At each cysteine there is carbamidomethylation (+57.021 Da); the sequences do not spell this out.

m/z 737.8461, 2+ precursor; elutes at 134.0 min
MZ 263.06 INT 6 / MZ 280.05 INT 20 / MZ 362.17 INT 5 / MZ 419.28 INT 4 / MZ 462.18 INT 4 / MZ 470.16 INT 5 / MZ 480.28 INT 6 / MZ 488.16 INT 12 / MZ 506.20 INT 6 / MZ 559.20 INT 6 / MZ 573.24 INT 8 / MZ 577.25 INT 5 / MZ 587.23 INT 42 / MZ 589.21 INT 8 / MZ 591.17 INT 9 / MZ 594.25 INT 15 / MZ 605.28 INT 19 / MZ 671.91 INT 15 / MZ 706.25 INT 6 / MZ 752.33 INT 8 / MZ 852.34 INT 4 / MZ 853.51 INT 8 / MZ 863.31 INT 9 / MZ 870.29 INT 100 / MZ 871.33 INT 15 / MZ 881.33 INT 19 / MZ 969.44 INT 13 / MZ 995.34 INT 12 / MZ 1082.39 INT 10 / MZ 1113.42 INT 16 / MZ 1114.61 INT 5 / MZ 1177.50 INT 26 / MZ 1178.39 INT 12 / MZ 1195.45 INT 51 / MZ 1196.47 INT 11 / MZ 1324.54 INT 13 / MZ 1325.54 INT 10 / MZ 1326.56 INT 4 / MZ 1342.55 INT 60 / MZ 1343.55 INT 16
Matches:
* DVFGSVFENSLFN, firm
Modifications: none; Explained intensity: 88%; Bonds covered: 10 of 12; Stretches of unproven order: D1-F3
Peak annotations:
m/z 263.06: y2-NH3
m/z 280.05: y2
m/z 362.17: b3
m/z 419.28: b4
m/z 462.18: y4-H2O
m/z 480.28: y4
m/z 488.16: b5-H2O
m/z 506.20: b5
m/z 587.23: b6-H2O
m/z 594.25: y5
m/z 605.28: b6
m/z 706.25: y6-NH3
m/z 752.33: b7
m/z 852.34: y7-H2O
m/z 863.31: b8-H2O
m/z 870.29: y7
m/z 871.33: y7 iso1
m/z 881.33: b8
m/z 969.44: y8
m/z 995.34: b9
m/z 1082.39: b10
m/z 1113.42: y10
m/z 1114.61: y10 iso1
m/z 1177.50: b11-H2O
m/z 1178.39: b11-H2O iso1
m/z 1195.45: b11
m/z 1196.47: b11 iso1
m/z 1324.54: b12-H2O
m/z 1342.55: b12
m/z 1343.55: b12 iso1

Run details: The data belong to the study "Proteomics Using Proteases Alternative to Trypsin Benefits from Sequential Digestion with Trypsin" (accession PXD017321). The material is from Schizosaccharomyces pombe OY26. Sample conditions: strain: oy26; material: whole cell lysate; extract: in-gel digest with AspN. Proteins were cut into peptides with Asp-N. Spectra were recorded on LTQ Orbitrap Elite using CID fragmentation. The fragment scans are low resolution (about ±0.5 m/z).